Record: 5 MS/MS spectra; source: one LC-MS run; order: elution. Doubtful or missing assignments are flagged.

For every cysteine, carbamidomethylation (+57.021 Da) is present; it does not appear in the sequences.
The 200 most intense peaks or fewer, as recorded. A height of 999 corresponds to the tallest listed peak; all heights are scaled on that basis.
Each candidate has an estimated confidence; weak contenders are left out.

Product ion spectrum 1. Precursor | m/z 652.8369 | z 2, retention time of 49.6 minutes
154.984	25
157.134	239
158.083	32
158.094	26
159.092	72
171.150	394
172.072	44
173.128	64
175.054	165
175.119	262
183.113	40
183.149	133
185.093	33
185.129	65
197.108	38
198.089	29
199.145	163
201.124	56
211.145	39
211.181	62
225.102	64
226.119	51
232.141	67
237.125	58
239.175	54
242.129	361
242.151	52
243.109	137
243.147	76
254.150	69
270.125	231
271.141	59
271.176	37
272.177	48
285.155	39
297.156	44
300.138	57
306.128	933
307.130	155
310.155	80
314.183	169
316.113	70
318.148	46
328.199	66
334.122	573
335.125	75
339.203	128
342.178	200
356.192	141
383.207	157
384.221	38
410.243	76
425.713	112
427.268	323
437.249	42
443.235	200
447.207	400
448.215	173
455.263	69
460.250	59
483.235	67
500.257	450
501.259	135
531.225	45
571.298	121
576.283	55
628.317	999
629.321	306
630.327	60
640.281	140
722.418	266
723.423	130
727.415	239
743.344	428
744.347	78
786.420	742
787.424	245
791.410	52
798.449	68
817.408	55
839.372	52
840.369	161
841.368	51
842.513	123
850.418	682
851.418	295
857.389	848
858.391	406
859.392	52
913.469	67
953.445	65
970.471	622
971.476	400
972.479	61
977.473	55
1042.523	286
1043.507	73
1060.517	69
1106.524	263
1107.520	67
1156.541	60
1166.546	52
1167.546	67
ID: ALGGGVPIGAM[+15.9949]M[+15.9949]AK
Probability: 0.35
Next best: anything else, probability 0.65
Fragment matches: {"157.134": "a2", "185.129": "b2", "201.124": "y2-NH3", "242.151": "b3", "328.199": "a5", "356.192": "b5", "425.713": "y8++", "427.268": "a6", "437.249": "b6-H2O", "455.263": "b6", "576.283": "y6-CH4SO", "640.281": "y6", "722.418": "b9", "723.423": "b9 isotope", "786.420": "y8-CH4SO", "787.424": "y8-CH4SO isotope", "850.418": "y8", "851.418": "y8 isotope"}

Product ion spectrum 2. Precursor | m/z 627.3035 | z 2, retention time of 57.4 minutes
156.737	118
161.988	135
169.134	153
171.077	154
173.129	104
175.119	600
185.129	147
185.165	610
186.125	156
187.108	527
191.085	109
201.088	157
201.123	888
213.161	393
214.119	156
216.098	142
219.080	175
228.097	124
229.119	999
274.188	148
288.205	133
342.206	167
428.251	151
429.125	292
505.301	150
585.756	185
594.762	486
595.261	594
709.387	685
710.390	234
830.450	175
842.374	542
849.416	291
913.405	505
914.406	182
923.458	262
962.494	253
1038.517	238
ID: unknown

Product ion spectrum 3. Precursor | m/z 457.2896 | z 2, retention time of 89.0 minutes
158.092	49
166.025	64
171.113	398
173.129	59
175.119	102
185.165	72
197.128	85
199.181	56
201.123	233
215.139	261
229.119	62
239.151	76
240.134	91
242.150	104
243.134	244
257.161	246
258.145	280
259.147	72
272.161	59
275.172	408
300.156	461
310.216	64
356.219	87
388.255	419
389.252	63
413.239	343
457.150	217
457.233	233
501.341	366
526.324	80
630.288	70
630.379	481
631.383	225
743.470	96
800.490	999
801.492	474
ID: IGIEIIQK
Probability: 0.95
PTMs: none
Intensity explained: 79%
Protein match: Mitochondrial chaperonin (HSP60, B5YLQ5)
Protein positions: 441-448
Fragment matches: {"171.113": "b2", "215.139": "int(IE-CO)", "242.150": "int(IQ)", "243.134": "int(IE)", "257.161": "y2-H2O", "258.145": "y2-NH3", "259.147": "y2-NH3 isotope", "275.172": "y2", "300.156": "int(GIE)", "356.219": "int(IEI)", "388.255": "y3", "413.239": "b4", "501.341": "y4", "526.324": "b5", "630.379": "y5", "631.383": "y5 isotope", "743.470": "y6", "800.490": "y7", "801.492": "y7 isotope"}

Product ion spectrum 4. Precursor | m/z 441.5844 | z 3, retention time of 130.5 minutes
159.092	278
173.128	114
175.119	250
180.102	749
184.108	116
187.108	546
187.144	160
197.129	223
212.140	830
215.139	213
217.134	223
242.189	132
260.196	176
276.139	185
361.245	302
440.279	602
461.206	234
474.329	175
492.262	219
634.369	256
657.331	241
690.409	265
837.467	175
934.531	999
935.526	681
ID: no confident match

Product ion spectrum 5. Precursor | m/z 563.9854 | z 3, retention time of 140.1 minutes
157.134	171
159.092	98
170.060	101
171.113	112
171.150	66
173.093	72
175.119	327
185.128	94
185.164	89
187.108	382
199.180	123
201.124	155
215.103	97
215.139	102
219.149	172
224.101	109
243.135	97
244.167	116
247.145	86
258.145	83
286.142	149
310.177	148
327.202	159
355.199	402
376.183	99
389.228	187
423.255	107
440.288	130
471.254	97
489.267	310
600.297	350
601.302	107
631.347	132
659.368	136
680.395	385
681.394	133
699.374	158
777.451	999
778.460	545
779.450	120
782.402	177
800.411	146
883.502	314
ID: GKEEGVVTLPSGLLYK
Probability: 0.90
PTMs: none
Intensity explained: 50%
Protein match: peptidylprolyl isomerase (THAPSDRAFT_37911, B8CE68)
Protein positions: 11-26
Fragment matches: {"258.145": "int(SGL)", "310.177": "y2", "355.199": "int(LPSG)", "389.228": "y7++", "423.255": "y3", "600.297": "b6", "601.302": "b6 isotope", "631.347": "int(PSGLLY)", "680.395": "y6", "681.394": "y6 isotope", "699.374": "b7", "777.451": "y7", "778.460": "y7 isotope", "782.402": "b8-H2O", "800.411": "b8"}

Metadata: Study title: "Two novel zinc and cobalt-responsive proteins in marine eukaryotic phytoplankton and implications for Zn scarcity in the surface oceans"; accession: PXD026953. Experimental condition: organism: Thalassiosira pseudonana; strain: CCMP1335; material: whole cells; treatment: cobalt added (no zinc); time: log phase; medium: EDTA-buffered trace metal seawater medium. The digestion used trypsin. Analysis was carried out on Q Exactive.